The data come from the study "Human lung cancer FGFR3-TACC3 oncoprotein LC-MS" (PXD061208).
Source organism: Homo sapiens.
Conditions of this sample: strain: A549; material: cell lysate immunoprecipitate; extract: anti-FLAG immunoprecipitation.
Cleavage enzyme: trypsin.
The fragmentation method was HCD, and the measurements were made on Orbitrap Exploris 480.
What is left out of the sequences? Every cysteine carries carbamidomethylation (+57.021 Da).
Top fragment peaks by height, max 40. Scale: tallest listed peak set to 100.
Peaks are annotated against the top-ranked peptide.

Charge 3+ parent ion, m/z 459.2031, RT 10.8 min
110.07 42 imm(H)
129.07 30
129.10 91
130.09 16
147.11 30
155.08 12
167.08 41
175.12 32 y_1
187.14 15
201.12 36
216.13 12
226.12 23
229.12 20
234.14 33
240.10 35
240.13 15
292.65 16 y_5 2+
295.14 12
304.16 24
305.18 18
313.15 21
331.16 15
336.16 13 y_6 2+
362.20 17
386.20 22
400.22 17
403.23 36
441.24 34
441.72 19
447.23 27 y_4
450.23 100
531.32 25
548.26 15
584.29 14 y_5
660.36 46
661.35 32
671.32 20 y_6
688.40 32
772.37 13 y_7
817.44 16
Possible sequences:
1. QMENTTSHANSR, 0.90
Modified residues: none
Precursor mass error: -5.2 ppm
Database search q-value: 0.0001
Species: Homo sapiens
Precursor neutral mass: 1374.587 Da
Order not shown by the fragments: Q1-T5, A9-S11